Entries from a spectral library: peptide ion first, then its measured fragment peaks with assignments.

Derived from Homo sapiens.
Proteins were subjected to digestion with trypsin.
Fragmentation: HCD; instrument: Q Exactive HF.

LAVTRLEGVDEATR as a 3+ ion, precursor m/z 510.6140
120.081	2	?
129.103	6	?
136.076	4	?
140.107	3	?
143.118	2	?
157.134	24	a2
159.113	2	?
168.332	1	?
175.119	7	y1
183.056	1	?
185.129	18	b2
197.129	4	?
201.124	2	internal-VT
240.172	4	?
241.130	2	?
243.056	4	?
259.139	2	y2-NH3
271.177	1	b5 2+
303.224	4	?
303.268	3	?
308.161	5	?
312.194	2	?
326.171	7	?
347.204	7	y3
351.203	2	?
357.099	4	?
357.226	2	internal-VTR
379.199	6	?
386.474	2	?
397.208	2	?
451.269	2	?
456.166	2	?
476.247	11	y4
514.634	2	?
564.352	4	?
569.378	2	?
591.271	11	y5
599.355	3	?
614.820	1	y11-H2O 2+
623.823	28	y11 2+
651.344	2	?
656.375	2	?
663.416	1	?
664.353	4	y12-H2O 2+
665.348	1	?
673.358	100	y12 2+
699.868	2	y13-H2O 2+
700.370	2	y13-NH3 2+
703.362	2	?
704.373	4	?
708.876	73	y13 2+
709.520	2	?
742.384	2	?
747.362	7	y7
777.461	3	?
835.424	2	?
840.494	4	b8
841.510	2	?
870.468	4	?
876.407	2	y8
939.564	2	b9
941.497	4	?
989.496	3	y9
1070.548	2	?
Chance of being right: 0.99

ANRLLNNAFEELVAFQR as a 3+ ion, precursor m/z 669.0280
140.107	66	?
147.114	10	?
155.082	9	?
157.134	13	?
159.091	9	?
159.113	14	?
175.119	56	y1
199.181	11	internal-LL-CO
215.139	13	internal-EL-CO
216.905	11	?
227.177	11	internal-LL
243.135	10	internal-EL
277.118	13	internal-FE
288.204	21	?
303.177	9	y2
303.228	23	?
303.268	13	?
390.210	12	b7-NH3 2+
398.727	11	b7 2+
403.231	8	?
406.161	11	internal-FEE
411.731	13	?
426.202	9	?
434.244	15	b8 2+
444.212	10	?
450.248	41	y3
484.326	13	?
485.269	11	?
521.283	91	y4
568.361	20	b5
572.301	13	b10 2+
583.310	8	?
597.410	14	?
603.332	10	y5-NH3
619.347	12	?
620.352	100	y5
636.307	9	?
636.817	8	b11 2+
647.346	9	?
682.397	16	b6
733.439	46	y6
737.370	8	?
754.401	8	?
759.389	12	?
781.529	38	?
790.386	23	?
796.446	25	b7
822.454	8	?
831.489	10	?
839.488	22	a8
846.464	9	?
851.445	8	?
862.478	44	y7
867.479	59	b8
894.613	27	?
965.648	16	?
974.488	16	y8-NH3
991.521	60	y8
1014.557	25	b9
1138.579	33	y9
1143.593	18	b10
1272.646	37	b11
1273.626	23	?
1274.654	10	?
Chance of being right: 0.99

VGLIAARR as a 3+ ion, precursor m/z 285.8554
60.057	1	?
69.071	1	?
70.066	7	?
72.082	100	imm. V
75.045	3	?
84.081	2	?
86.097	54	imm. L/I
94.683	1	?
97.744	1	?
104.054	1	?
112.087	5	imm. R-NH3
115.087	2	?
129.102	3	a2
140.107	2	?
143.118	17	internal-GL-CO
149.081	2	?
157.097	3	b2
157.134	3	internal-IA-CO
169.086	1	?
171.113	6	internal-GL
175.119	18	y1
185.129	1	internal-IA
199.181	3	?
237.151	3	y4 2+
239.176	1	?
253.166	5	?
261.504	1	?
267.179	3	?
268.189	1	?
270.193	2	?
272.172	1	?
284.197	3	internal-GLI
293.693	16	y5 2+
303.215	1	?
303.259	2	?
317.193	2	?
350.236	11	y6 2+
359.241	4	?
363.226	2	?
371.739	7	?
377.224	3	?
378.746	82	y7 2+
385.235	2	y3-NH3
385.251	2	?
391.753	6	?
400.267	8	?
402.261	3	y3
413.263	1	?
430.276	1	?
431.273	2	?
442.277	2	?
456.269	10	y4-NH3
473.293	9	y4
569.352	4	y5-NH3
582.371	2	?
586.379	3	y5
600.385	2	?
Chance of being right: 0.99

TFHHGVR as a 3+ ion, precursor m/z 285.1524
60.056	4	?
70.066	39	?
72.082	13	imm. V
74.061	44	a1
84.045	14	?
84.081	8	?
86.097	9	?
101.071	3	?
104.053	4	?
110.072	78	imm. H
112.087	8	imm. R-NH3
114.092	24	?
115.087	4	?
120.081	12	imm. F
129.103	5	?
158.094	4	y1-NH3
166.061	6	?
172.134	4	?
175.119	26	y1
180.089	6	?
203.119	6	?
217.991	4	?
218.661	4	?
221.130	19	a2
232.659	3	?
234.638	22	y4 2+
241.155	4	?
244.166	9	?
257.140	6	?
257.182	3	?
258.100	4	?
264.186	6	?
264.513	10	?
267.174	4	?
268.108	7	?
270.189	13	?
272.515	4	?
272.846	26	?
275.126	4	internal-HH
278.521	100	?
279.150	8	prec-H2O 3+
279.711	3	?
288.204	4	?
294.161	5	?
303.168	38	y5 2+
303.235	7	?
314.188	8	?
324.738	5	?
327.736	4	?
331.209	27	y3
336.251	4	?
339.725	3	?
347.741	15	?
348.749	19	?
359.185	4	?
362.714	6	?
369.224	8	?
376.703	11	y6 2+
387.275	6	?
389.194	3	?
396.268	3	?
417.275	4	?
417.782	5	?
468.269	47	y4
Chance of being right: 0.98